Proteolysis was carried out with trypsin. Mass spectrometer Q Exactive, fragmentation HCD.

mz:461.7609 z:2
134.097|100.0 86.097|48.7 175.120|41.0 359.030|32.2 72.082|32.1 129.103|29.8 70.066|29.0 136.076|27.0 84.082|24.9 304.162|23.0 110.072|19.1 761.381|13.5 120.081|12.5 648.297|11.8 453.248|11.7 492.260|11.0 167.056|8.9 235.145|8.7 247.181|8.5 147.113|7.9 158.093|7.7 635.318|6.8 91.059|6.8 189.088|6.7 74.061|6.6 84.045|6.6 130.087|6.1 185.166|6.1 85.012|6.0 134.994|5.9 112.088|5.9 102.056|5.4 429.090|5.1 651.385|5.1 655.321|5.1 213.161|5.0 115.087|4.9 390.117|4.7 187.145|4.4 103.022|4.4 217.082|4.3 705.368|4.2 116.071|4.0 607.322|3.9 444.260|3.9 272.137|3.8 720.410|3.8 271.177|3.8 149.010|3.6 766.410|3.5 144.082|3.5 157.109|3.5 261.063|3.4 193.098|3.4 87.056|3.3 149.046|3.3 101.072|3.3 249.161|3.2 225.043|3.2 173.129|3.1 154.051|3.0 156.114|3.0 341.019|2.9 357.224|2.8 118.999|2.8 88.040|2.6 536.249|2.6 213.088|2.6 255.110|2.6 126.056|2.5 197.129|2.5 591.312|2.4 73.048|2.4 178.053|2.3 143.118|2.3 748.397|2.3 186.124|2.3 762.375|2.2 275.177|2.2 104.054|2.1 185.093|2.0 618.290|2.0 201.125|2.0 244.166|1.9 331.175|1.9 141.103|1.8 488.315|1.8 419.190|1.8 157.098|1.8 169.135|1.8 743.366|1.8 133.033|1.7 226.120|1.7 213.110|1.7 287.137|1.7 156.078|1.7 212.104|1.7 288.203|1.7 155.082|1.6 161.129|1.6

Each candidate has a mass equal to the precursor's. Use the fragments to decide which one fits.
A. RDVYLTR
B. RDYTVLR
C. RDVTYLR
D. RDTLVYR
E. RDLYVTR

RDYTVLR (B).

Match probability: 99%
Peak assignments:
72.08	V immonium
74.06	T immonium
86.10	L/I immonium
88.04	D immonium
112.09	R-17 immonium
136.08	Y immonium
157.11	y_1-18
158.09	y_1-17
175.12	y_1
255.11	b_2-17
271.18	y_2-17
272.14	b_2
288.20	y_2
453.25	parent-17(2+)
488.32	y_4
536.25	b_4
607.32	a_5
618.29	b_5-17
635.32	b_5
651.39	y_5
720.41	a_6
748.40	b_6
766.41	y_6